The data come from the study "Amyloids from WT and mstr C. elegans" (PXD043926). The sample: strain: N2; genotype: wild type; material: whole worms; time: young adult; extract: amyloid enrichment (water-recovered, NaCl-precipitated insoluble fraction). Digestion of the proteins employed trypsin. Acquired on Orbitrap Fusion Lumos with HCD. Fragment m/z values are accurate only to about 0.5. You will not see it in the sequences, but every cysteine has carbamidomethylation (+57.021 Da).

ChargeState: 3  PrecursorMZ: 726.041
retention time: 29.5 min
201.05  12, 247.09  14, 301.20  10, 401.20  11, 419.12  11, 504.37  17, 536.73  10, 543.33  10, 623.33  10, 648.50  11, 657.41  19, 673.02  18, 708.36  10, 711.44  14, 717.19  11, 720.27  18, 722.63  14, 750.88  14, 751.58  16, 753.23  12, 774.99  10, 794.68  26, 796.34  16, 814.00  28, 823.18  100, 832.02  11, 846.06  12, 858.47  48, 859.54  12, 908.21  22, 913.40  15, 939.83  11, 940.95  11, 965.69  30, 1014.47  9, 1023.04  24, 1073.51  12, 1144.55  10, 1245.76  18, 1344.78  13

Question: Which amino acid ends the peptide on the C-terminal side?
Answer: Lysine, K.

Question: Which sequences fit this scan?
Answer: MDDGLGSGVVTASQPPRFTLK
Match confidence: 99%
Other possibilities: -

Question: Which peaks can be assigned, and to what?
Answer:
b2 247.09
b4-H2O 401.20
b4 419.12
y11^2 623.33
y12^2 673.02
b15^2 708.36
precursor-H2O^3 720.27
y13^2 722.63
y14^2 750.88
y15^2 794.68
y16-H2O^2 814.00
y16^2 823.18
y7 858.47
y7 M+1 859.54
y18^2 908.21
b10-H2O 913.40
y19^2 965.69
y20^2 1023.04
y9 1073.51
y10 1144.55
y11 1245.76
y12 1344.78

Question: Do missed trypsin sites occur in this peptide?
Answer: After R17; 1 in total.

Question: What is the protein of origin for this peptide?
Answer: Muscle M-line assembly protein unc-89 (unc-89, O01761), residues 5686 to 5706.

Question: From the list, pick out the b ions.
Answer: b2, b4 and b15.

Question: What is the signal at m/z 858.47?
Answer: Ion y7 is the peak at m/z 858.47: the last 7 residues (PPRFTLK), charge 1+.